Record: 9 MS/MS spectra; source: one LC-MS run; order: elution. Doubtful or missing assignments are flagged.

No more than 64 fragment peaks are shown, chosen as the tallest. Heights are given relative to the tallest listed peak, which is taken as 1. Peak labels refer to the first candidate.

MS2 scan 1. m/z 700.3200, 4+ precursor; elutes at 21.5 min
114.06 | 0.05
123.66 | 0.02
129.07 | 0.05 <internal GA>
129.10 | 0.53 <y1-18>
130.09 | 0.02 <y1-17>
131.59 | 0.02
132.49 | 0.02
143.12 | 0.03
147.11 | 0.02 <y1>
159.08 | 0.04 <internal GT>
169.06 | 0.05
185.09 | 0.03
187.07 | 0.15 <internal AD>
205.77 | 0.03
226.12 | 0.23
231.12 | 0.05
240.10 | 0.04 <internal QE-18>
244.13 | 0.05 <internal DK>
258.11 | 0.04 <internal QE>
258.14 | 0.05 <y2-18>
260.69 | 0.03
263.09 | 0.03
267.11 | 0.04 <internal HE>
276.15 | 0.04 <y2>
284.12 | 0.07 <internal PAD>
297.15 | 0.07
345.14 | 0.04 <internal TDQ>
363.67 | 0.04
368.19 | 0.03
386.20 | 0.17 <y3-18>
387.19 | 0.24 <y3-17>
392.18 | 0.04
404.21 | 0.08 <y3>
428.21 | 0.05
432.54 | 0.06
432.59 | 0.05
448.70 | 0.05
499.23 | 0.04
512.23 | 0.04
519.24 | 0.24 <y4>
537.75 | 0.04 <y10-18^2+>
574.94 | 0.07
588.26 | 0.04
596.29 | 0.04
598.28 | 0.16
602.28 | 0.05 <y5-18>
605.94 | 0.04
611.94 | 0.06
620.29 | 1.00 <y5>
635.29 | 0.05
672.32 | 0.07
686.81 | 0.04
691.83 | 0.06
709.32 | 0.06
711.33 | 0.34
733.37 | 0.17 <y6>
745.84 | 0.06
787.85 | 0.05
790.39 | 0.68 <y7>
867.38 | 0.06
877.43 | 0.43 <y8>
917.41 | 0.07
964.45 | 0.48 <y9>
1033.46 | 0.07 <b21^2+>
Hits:
1. (carb)-AADKPADQGAEKHEGTGQSSGITDQEK: very likely, 85%
Cleavages seen: 9 of 26 | Source protein: CCR4-NOT transcription complex subunit 10 (CNOT10, Q9H9A5)

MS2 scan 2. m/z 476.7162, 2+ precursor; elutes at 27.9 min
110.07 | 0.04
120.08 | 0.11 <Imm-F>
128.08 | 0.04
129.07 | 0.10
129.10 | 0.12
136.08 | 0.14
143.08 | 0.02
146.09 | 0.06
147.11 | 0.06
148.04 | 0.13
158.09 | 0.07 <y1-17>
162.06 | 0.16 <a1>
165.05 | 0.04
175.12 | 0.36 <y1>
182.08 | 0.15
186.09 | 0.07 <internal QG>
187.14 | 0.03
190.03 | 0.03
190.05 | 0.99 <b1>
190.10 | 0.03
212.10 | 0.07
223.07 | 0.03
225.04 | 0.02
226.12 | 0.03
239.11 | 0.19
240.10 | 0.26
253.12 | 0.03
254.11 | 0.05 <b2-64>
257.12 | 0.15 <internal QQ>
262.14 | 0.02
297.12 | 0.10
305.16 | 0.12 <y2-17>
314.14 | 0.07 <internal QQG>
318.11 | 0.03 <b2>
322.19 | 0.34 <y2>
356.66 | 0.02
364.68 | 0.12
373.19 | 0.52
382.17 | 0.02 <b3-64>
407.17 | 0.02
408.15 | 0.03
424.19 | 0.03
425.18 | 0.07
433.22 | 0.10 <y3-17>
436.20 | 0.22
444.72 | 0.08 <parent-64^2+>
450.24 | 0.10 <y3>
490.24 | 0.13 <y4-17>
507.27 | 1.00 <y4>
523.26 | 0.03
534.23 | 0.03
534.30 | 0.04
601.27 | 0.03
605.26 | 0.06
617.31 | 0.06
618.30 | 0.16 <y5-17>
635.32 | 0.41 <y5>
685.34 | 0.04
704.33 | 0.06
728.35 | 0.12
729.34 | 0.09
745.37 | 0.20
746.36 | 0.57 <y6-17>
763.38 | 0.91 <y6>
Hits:
1. (ac)-M(ox)QQGQFR: near certain, 99%
Cleavages seen: 6 of 6 | Source protein: RIB43A-like with coiled-coils protein 1 (RIBC1, Q8N443)

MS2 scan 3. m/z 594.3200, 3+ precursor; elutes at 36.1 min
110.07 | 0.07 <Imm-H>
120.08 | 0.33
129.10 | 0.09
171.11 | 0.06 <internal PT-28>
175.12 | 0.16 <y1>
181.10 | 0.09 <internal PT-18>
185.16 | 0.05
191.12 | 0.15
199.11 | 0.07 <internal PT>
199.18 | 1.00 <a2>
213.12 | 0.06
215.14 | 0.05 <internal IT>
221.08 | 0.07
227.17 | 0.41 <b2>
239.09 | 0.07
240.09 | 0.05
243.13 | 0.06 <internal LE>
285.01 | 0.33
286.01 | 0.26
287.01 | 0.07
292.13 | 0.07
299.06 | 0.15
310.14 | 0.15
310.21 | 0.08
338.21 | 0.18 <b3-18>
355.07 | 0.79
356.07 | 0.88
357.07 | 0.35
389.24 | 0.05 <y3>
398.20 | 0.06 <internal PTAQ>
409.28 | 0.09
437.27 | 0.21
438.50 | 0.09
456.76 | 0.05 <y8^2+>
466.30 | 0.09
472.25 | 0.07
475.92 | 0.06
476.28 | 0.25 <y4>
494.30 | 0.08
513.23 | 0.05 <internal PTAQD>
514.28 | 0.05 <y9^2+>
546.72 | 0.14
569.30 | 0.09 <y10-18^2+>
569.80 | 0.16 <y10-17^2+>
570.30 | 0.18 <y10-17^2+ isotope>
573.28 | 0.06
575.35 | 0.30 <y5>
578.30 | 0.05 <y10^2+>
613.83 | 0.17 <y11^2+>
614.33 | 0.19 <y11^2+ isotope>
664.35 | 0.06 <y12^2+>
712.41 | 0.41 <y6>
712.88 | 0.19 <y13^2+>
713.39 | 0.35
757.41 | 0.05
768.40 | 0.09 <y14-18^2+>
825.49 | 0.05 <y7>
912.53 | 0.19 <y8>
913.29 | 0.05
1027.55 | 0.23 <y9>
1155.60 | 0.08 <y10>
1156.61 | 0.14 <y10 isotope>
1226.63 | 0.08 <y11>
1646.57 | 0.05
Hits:
1. LLEPTAQDSLHVSITR with an M+1 precursor: very likely, 90%
Cleavages seen: 13 of 15 | Source protein: Disrupted in schizophrenia 1 protein (DISC1, Q9NRI5)

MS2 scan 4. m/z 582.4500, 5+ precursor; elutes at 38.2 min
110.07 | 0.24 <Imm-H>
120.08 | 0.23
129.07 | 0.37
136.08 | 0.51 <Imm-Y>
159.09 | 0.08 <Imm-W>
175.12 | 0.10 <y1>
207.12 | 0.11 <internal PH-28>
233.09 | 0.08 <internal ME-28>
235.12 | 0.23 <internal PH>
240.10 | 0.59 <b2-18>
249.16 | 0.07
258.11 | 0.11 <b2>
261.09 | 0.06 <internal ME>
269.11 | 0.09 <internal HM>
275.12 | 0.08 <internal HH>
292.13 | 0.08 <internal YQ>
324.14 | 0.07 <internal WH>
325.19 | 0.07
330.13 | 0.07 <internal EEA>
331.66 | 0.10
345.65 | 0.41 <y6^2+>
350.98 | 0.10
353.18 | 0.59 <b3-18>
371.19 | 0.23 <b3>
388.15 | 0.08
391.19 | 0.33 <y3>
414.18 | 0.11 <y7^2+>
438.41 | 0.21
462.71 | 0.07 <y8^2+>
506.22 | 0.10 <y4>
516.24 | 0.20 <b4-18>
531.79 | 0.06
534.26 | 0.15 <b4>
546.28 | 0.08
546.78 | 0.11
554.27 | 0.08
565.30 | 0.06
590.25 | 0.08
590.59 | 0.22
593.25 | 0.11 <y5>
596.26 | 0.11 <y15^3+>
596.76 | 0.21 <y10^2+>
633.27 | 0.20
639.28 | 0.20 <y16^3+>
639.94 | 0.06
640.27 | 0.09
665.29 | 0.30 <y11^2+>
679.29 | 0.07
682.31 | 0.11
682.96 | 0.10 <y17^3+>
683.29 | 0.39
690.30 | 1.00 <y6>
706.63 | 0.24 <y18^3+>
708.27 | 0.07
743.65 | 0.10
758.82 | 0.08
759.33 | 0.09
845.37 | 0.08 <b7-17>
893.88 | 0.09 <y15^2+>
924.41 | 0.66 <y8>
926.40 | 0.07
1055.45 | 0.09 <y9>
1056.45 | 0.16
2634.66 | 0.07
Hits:
1. EQLYQQ(deam)AMEEAAWHHMPHPSDSER: toss-up, 55%
2. EQLYQ(deam)QAMEEAAWHHMPHPSDSER: toss-up, 40%
Source protein: CCR4-NOT transcription complex subunit 3 (CNOT3, O75175)

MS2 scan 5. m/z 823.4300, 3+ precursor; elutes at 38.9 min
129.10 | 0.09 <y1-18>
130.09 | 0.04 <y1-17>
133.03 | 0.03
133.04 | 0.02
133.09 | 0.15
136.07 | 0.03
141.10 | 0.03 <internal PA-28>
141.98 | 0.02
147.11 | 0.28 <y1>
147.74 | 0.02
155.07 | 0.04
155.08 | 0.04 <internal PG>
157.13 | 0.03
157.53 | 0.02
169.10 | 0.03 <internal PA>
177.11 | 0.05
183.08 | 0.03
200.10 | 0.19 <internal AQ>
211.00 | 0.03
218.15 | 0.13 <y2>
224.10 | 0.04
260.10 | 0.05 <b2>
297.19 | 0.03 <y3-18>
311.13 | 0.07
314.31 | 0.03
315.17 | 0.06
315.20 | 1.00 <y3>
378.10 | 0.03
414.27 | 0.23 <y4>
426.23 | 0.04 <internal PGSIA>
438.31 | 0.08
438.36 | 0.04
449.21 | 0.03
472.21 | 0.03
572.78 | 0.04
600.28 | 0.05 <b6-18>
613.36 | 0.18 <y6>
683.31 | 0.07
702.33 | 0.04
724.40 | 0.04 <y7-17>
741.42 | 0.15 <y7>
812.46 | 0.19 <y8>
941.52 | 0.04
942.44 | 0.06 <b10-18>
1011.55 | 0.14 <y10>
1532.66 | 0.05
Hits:
1. MQGSITTPGSIALAQAQAQAQVPAK with an M+1 precursor: likely, 75%
2. MQGSITTPGSIALAQ(deam)AQAQAQVPAK: long shot, 10%
Source protein: CCR4-NOT transcription complex subunit 1 (CNOT1, A5YKK6)

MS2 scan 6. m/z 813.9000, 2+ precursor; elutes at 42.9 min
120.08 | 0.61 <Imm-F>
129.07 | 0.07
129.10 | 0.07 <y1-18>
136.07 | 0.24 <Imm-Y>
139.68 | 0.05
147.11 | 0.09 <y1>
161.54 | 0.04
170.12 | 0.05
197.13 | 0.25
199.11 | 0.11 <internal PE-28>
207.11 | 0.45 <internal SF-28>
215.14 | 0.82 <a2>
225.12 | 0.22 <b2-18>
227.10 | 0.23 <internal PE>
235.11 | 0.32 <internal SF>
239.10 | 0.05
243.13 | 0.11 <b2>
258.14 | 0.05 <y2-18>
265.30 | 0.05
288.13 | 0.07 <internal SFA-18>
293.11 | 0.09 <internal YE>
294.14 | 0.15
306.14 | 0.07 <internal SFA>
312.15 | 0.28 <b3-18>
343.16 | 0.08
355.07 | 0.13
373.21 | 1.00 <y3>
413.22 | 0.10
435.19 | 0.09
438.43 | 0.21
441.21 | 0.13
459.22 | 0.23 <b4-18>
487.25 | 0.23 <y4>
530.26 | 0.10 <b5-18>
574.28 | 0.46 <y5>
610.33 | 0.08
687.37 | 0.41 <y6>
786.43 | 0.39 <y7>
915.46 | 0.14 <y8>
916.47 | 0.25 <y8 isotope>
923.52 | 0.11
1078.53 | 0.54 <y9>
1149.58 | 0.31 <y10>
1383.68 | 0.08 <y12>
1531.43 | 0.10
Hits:
1. EISFAYEVLSNPEK with an M+1 precursor: very likely, 90%
Cleavages seen: 10 of 13 | Source protein: DnaJ homolog subfamily A member 2 (DNAJA2, O60884)

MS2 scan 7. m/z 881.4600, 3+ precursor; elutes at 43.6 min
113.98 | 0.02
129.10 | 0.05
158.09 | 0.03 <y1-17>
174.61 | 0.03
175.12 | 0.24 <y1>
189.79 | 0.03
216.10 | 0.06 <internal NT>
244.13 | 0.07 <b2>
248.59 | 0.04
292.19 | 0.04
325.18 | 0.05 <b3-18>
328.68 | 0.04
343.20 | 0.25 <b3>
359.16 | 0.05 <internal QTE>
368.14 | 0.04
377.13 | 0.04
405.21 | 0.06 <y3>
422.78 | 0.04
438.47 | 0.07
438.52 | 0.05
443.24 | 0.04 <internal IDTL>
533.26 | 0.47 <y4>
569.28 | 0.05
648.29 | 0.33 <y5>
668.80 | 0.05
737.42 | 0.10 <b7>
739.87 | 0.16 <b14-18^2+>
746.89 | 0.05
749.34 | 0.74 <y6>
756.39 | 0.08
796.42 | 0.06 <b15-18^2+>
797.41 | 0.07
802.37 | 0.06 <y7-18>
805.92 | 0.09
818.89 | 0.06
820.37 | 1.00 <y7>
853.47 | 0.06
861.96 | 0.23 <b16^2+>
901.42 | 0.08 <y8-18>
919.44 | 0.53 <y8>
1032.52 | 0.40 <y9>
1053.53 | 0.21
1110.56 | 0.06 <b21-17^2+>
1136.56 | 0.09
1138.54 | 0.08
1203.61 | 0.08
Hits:
1. KDVPPSINTTNIDTLLVATDQTER with an M+1 precursor: very likely, 90%
Cleavages seen: 11 of 23 | Source protein: CCR4-NOT transcription complex subunit 1 (CNOT1, A5YKK6)

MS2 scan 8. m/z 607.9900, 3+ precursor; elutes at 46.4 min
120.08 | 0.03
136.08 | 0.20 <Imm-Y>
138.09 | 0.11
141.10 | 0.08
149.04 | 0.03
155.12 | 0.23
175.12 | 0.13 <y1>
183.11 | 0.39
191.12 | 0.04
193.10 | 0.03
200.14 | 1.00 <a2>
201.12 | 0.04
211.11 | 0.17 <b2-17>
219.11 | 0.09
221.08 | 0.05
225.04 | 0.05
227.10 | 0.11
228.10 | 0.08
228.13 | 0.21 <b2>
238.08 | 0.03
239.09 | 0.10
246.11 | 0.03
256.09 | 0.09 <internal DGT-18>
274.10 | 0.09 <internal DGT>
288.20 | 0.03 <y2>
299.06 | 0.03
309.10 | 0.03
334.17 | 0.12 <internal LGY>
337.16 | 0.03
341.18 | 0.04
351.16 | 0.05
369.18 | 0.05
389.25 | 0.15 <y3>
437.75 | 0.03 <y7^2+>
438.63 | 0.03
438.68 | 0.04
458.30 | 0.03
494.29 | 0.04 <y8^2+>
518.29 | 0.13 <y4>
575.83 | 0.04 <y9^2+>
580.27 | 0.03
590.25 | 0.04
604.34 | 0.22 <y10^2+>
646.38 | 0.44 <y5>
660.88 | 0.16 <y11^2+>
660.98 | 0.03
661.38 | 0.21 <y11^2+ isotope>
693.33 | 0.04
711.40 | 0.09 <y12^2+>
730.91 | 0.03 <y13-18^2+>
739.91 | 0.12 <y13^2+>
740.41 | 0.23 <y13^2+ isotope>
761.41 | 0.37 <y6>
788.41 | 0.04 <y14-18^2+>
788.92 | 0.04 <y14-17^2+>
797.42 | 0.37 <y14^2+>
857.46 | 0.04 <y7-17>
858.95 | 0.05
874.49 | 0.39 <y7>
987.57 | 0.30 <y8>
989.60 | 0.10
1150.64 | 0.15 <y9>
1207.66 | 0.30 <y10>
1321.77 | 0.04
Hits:
1. NLDGTLGYLLDKETLR with an M+1 precursor: very likely, 90%
Cleavages seen: 14 of 15 | Source protein: Protein zer-1 homolog (ZER1, Q7Z7L7)

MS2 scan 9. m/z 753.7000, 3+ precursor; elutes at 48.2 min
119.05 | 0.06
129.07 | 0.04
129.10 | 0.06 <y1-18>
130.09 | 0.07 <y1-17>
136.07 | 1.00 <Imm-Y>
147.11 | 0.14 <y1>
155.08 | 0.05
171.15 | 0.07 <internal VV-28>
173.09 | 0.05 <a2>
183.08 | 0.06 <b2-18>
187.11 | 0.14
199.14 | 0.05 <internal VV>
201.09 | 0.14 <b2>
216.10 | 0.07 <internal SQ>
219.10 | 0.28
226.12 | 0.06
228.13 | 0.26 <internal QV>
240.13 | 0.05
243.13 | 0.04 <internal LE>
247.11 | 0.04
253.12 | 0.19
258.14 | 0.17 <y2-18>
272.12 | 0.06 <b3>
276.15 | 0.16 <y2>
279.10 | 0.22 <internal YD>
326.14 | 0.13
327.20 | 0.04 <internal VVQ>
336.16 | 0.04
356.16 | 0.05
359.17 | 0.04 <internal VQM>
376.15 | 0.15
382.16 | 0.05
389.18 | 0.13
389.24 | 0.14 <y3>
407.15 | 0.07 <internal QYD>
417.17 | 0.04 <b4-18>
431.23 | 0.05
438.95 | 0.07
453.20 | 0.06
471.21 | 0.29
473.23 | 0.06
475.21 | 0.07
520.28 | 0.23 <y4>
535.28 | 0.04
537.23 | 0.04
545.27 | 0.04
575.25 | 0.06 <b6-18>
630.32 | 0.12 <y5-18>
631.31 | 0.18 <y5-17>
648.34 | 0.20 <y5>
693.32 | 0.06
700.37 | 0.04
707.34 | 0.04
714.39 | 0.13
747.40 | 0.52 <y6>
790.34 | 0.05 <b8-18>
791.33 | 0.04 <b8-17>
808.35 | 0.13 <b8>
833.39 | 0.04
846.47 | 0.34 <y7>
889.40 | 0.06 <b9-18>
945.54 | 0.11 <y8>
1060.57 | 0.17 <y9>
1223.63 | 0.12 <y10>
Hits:
1. EAAYGTSQVQYDVVVQMLEK with an M+1 precursor: very likely, 90%
Cleavages seen: 13 of 19 | Source protein: RIB43A-like with coiled-coils protein 1 (RIBC1, Q8N443)

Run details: In terms of species, the sample is from Homo sapiens. Cleaved with trypsin. MS2 fragmentation method: HCD.